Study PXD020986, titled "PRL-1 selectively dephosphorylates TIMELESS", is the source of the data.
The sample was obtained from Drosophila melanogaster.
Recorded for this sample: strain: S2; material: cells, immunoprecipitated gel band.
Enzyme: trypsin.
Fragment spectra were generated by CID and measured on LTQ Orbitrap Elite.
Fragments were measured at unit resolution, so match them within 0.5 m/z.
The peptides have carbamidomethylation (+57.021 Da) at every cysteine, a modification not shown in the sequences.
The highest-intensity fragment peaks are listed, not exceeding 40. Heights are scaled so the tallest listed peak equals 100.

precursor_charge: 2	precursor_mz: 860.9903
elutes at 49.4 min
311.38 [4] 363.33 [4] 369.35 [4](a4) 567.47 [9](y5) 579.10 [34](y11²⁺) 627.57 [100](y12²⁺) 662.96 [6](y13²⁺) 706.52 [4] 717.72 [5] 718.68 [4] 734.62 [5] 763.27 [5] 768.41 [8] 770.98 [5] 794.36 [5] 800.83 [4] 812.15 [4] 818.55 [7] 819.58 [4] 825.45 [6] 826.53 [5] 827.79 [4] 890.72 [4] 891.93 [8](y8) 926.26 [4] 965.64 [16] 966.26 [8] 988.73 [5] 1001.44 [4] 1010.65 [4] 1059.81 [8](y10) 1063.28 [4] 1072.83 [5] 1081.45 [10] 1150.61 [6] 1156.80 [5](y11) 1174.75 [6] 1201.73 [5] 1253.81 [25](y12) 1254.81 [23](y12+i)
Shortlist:
1. VSPLAPPPAPVQPPTPR (confidence 99%)
Molecular formula: C80H129N21O21; Theoretical neutral mass: 1719.9672 Da; Precursor error: -0.7 ppm; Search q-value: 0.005; Source protein: Polychaetoid, isoform O (pyd, A0A0B4K6Y7); Residues: 2164-2180; Measured neutral mass: 1719.966 Da; Residues the ladder does not order: V1-L4, P8-A9, P10-Q12, P13-R17